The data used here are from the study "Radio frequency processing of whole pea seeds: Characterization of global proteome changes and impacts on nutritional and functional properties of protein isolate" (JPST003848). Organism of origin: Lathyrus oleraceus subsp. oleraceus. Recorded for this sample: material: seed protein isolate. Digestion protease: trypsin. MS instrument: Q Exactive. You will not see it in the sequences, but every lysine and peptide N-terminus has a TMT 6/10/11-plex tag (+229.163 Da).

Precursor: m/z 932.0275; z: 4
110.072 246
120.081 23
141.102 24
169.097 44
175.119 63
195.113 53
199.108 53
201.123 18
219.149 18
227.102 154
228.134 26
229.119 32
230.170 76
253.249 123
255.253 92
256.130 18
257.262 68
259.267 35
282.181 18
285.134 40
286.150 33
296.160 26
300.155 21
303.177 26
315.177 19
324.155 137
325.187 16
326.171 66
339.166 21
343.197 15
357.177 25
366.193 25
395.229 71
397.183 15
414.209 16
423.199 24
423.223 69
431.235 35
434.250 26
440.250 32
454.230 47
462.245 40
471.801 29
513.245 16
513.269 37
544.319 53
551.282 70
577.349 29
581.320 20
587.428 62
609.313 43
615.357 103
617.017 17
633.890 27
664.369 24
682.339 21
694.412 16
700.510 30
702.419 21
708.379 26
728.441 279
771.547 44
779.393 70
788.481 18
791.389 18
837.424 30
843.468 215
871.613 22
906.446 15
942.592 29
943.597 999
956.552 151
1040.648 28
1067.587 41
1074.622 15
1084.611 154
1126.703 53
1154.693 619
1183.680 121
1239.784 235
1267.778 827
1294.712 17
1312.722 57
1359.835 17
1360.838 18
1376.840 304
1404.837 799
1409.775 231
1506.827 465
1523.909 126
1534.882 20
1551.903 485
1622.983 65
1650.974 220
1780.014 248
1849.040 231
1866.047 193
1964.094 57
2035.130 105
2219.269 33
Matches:
  KLAGDPNLHFVESPALAPPEVQIDIALQQR, toss-up
  KLAGDPNLHFVESPALAPPEVQIDLALQQR, toss-up
I/L variants: identical fragment masses.
Neutral mass: 3724.081 Da
Explained peaks under the best match: 943.597 = b5; 1267.778 = b8; 1404.837 = b9; 1154.693 = b7; 1551.903 = b10; 1506.827 = y13; 1376.840 = a9; 728.441 = y6; 1780.014 = b12; 110.072 = immonium H; 1239.784 = a8; 1849.040 = b13-H2O; 1409.775 = y12; 1650.974 = b11; 843.468 = y7; 227.102 = int. PE; 1084.611 = y9; 956.552 = y8; 324.155 = int. PPE; 1523.909 = a10; 1183.680 = y10; 2035.130 = b15; 615.357 = y5; 230.170 = intact tag; 551.282 = int. PPEVQ; 423.223 = int. PPEV; 326.171 = int. PEV; 1622.983 = a11; 175.119 = y1; 587.428 = b1; 1964.094 = b14; 1312.722 = y11; 544.319 = y4; 195.113 = int. PP; 1126.703 = a7; 199.108 = int. PE-CO; 454.230 = int. PEVQ; 771.547 = b3; 169.097 = int. PA; 609.313 = int. PNLHF; 1067.587 = y9-NH3; 285.134 = int. HF; 462.245 = int. PNLH; 431.235 = y3; 286.150 = y2-NH3; 2219.269 = b17; 229.119 = int. VE; 700.510 = b2; 1040.648 = b6; 303.177 = y2; 708.379 = int. PNLHFV; 228.134 = int. NL; 357.177 = int. EVQ; 141.102 = int. PA-CO; 664.369 = int. PPEVQI; 120.081 = immonium F; 339.166 = int. EVQ-H2O; 682.339 = int. PEVQID; 300.155 = int. DIA; 1534.882 = b10-NH3; 282.181 = int. PAL; 201.123 = int. VE-CO; 256.130 = int. SPA; 1294.712 = y11-H2O; 513.245 = int. HFVE; 325.187 = int. PNL; 694.412 = b9-NH3(2+); 414.209 = y3-NH3; 1074.622 = b16(2+)